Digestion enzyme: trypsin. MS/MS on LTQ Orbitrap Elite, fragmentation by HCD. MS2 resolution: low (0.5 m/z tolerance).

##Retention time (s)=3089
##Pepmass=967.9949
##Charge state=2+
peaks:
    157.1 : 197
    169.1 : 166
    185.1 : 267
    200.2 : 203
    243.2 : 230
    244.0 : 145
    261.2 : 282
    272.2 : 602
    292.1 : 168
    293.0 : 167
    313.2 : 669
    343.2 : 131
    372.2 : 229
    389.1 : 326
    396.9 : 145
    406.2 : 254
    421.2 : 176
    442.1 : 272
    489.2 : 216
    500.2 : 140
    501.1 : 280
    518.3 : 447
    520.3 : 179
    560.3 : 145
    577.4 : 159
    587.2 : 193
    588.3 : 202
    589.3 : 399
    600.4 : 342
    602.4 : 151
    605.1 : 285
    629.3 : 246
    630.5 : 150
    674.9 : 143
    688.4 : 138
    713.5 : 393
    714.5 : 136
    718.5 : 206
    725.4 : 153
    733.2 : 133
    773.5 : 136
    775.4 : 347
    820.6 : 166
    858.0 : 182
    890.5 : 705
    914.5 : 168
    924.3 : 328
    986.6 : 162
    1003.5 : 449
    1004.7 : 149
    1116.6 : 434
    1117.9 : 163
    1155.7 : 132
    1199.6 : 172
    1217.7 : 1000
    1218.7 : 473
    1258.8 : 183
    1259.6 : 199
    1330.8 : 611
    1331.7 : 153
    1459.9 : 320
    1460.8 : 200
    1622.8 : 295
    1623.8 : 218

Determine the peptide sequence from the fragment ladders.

The uncharged mass of the precursor at m/z 967.9949 (2+) is 1933.975 Da.

y ladder, read from the C-terminal end, beginning with water plus a proton (19.018):
y2 261.2: +242.2 = possibly E + L/I, or K/Q + N
y3 389.1: +127.9 = K/Q
y4 518.3: +129.2 = E
y5 589.3: +71.0 = A
y6 775.4: +186.1 = W
y7 890.5: +115.1 = D
y8 1003.5: +113.0 = L/I
y9 1116.6: +113.1 = L/I
y10 1217.7: +101.1 = T
y11 1330.8: +113.1 = L/I
y12 1459.9: +129.1 = E
y13 1622.8: +162.9 = Y
MH+ exceeds the last y ion by 312.2, corresponding to perhaps R + R

b series, N-terminal end first, starting from the mass of a proton (1.007):
b2 185.1: +184.1 = possibly A + L/I, or P + S
b3 313.2: +128.1 = K/Q
b5 605.1: +291.9 = possibly E + Y
b6 718.5: +113.4 = L/I

So far the sequence reads [gap 184.1](K/Q)YELTLLDWAE(K/Q)[gap 242.2], with masses in place of the unread parts. Mass does not tell L from I, so L stands for either.

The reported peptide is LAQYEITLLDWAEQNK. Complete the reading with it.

The gap of 184.1 is LA, calculated 184.121.
The gap of 242.2 is NK, calculated 242.138.
Peptide mass: 1933.979 Da (calculated).

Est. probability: 99%
Annotated peaks:
y(10) 1217.7
y(7) 890.5
b(3) 313.2
y(11) 1330.8
y(10) isotope 1218.7
y(8) 1003.5
y(4) 518.3
y(9) 1116.6
y(5) 589.3
y(6) 775.4
y(3) 389.1
y(12) 1459.9
y(13) 1622.8
b(5) 605.1
y(2) 261.2
b(2) 185.1
y(2)-H2O 243.2
y(3)-NH3 372.2
y(13) isotope 1623.8
b(6) 718.5
b(5)-NH3 588.3
y(12) isotope 1460.8
a(2) 157.1
b(5)-H2O 587.2
y(10)-H2O 1199.6
b(8)-H2O 914.5
y(8)-NH3 986.6
a(5) 577.4
y(11) isotope 1331.7
y(8) isotope 1004.7
y(4)-H2O 500.2